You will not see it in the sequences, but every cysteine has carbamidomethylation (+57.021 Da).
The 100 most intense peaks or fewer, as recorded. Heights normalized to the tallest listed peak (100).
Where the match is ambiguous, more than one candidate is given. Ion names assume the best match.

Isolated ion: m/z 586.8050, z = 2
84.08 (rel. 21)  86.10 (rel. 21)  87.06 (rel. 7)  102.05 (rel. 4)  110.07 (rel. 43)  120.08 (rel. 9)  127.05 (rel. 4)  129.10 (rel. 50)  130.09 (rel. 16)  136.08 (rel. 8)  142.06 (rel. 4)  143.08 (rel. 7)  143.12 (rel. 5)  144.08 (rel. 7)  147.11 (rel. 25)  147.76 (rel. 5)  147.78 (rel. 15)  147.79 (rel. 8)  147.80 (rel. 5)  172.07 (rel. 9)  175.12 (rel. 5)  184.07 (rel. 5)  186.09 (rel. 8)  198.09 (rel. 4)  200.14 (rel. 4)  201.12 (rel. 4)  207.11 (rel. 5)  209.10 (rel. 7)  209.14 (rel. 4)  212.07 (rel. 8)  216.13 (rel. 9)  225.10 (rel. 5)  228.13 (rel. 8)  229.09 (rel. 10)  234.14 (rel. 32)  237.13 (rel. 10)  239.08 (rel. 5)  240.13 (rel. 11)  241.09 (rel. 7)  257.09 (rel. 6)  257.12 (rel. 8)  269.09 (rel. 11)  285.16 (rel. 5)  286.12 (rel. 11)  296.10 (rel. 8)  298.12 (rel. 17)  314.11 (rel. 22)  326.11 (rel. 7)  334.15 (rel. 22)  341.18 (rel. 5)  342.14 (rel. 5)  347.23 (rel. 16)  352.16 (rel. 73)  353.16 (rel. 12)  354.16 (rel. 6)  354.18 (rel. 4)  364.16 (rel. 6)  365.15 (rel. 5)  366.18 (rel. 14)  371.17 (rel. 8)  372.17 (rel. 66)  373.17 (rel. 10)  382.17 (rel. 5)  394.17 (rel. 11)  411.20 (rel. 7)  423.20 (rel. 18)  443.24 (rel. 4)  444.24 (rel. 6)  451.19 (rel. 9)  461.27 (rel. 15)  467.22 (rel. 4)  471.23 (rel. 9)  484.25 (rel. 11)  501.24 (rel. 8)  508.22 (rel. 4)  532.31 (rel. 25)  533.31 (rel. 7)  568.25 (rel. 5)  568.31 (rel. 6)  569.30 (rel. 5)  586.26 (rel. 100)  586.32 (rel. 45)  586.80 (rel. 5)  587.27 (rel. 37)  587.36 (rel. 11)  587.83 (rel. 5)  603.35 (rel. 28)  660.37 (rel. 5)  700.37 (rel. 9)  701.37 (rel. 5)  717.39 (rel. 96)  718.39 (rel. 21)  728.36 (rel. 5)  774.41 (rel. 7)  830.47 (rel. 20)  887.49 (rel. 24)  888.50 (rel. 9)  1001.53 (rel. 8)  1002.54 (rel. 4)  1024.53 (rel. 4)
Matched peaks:
ion	m/z
imm. L/I	86.10
imm. N	87.06
imm. E	102.05
y1	175.12
p++	586.80
y6	660.37
y7-NH3	700.37
y7-NH3 isotope	701.37
y7	717.39
y7 isotope	718.39
y8	774.41
y9	887.49
y9 isotope	888.50
y10	1001.53
y10 isotope	1002.54
ID: [Acetyl]-ENLGGIVDASR (high)
PTMs: acetylation on the N-terminus; Monoisotopic mass: 1171.5833 Da; Matched intensity: 17%; Backbone bonds with an ion: 6 of 10; Precursor neutral mass: 1171.595 Da; Order not fixed by the main ion series: I6-S10

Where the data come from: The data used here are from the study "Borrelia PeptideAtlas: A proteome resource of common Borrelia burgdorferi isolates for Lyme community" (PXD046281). Biological source: Borreliella burgdorferi. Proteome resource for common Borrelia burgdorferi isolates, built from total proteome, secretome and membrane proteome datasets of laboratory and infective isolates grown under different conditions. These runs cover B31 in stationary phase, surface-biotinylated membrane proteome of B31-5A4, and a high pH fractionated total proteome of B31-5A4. Sample conditions: run type: fraction series; strain: B31-5A4; extract: total proteome, high pH reversed-phase fractionation; fraction: fraction 13.